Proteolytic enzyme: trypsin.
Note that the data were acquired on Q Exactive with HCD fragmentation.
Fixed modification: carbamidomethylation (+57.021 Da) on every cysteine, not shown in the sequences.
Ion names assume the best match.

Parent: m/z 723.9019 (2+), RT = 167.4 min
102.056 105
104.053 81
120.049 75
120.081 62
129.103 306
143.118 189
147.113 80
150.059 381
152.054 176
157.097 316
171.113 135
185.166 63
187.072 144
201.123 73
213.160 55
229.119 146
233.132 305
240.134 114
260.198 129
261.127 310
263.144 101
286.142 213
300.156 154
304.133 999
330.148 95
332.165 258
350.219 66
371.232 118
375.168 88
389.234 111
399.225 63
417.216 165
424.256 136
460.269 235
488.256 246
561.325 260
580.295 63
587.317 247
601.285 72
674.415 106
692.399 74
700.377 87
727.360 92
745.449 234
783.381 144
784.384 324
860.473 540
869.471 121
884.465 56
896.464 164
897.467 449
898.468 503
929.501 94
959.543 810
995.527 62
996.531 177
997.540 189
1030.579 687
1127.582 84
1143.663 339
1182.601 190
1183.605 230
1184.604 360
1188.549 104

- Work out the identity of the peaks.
  147.11	y1
260.20	y2
561.33	y5
674.42	y6
745.45	y7
860.47	y8
959.54	y9
1030.58	y10
1143.66	y11
157.10	b2
304.13	b3
417.22	b4
488.26	b5
587.32	b6
371.23	y3-H2O
240.13	b3-CH4SO
424.26	b5-CH4SO
129.10	a2
143.12	internal AV-CO
171.11	internal AV
187.07	internal DA
233.13	internal M(+15.99)L-CO
261.13	internal M(+15.99)L
286.14	internal AVD
300.16	internal DAI
332.17	internal M(+15.99)LA
399.23	internal LAVD
102.06	imm. E
104.05	imm. M

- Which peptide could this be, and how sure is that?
  1. GVM(+15.99)LAVDAITAELK - strong

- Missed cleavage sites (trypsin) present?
  No, none.

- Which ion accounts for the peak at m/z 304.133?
  For m/z 304.133, the assignment is b3: the first 3 residues (GVM), charge 1+.